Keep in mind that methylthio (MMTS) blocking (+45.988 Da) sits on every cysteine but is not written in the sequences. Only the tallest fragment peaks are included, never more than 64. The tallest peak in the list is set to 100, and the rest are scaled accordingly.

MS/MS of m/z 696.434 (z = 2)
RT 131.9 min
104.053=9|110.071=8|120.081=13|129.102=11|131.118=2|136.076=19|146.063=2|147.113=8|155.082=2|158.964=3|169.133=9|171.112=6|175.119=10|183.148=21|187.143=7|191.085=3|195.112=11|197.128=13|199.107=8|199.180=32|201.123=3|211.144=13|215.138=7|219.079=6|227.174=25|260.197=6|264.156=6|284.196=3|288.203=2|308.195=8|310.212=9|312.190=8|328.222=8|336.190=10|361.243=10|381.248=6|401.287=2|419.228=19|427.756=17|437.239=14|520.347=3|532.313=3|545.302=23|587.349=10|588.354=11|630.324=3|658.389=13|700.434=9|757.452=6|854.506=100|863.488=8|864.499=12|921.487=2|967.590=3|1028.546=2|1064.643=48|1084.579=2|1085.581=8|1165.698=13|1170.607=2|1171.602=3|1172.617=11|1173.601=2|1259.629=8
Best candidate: IITPIPVLPSSVR [0.99]
Modifications: none | Calculated monoisotopic mass: 1390.8548 Da | Share of listed intensity explained: 60% | Cleavages seen: 8 of 12 | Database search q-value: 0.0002 | Protein match: Uncharacterized protein YOL036W (YOL036W, Q08206) | Position in protein: 287-299 | Order not fixed by the main ion series: P9-V12
Assignments:
175.12 y(1)
545.30 y(5)
658.39 y(6)
757.45 y(7)
854.51 y(8)
427.76 y(8)++
967.59 y(9)
1064.64 y(10)
1165.70 y(11)
227.17 b(2)
328.22 b(3)
310.21 b(3)-H2O
520.35 b(5)-H2O
199.18 a(2)
169.13 internal-PV-CO
171.11 internal-TP-CO
183.15 internal-PI-CO
187.14 internal-IT-CO
197.13 internal-PV
199.11 internal-TP
211.14 internal-PI
215.14 internal-IT
308.20 internal-PIP
312.19 internal-ITP

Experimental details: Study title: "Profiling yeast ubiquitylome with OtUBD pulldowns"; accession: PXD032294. Species: Saccharomyces cerevisiae. Experimental condition: material: whole cell lysate, affinity pulldown eluate; medium: YPD; time: mid-exponential phase. Cleaved with trypsin. Measurements were performed with Q Exactive as the instrument.